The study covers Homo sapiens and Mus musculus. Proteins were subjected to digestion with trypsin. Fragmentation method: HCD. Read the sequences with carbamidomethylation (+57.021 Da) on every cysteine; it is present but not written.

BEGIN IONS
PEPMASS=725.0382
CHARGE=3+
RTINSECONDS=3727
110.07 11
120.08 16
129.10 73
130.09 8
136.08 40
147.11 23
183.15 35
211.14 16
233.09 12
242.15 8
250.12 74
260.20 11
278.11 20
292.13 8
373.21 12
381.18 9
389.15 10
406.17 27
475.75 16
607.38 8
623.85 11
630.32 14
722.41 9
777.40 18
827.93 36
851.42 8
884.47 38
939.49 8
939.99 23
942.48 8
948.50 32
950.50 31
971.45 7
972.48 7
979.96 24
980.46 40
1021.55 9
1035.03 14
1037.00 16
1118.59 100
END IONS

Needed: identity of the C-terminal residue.
Lysine, symbol K.

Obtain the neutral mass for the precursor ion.
2172.093 Da, which is the difference m/z − 1.00728 multiplied by 3.

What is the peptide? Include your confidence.
NYQLTSGYKPAPMDLSFIK (secure)

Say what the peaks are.
- y1, 147.11
- y2, 260.20
- y5, 607.38
- y6, 722.41
- y8, 950.50
- y8(2+), 475.75
- y10, 1118.59
- y11(2+), 623.85
- y14(2+), 777.40
- y15(2+), 827.93
- y16(2+), 884.47
- y17(2+), 948.50
- b2, 278.11
- b3, 406.17
- y1-18, 129.10
- y1-17, 130.09
- y17-18(2+), 939.49
- y17-17(2+), 939.99
- b3-17, 389.15
- a2, 250.12
- QL internal, 242.15
- YQ internal, 292.13
- imm(F), 120.08
- imm(Y), 136.08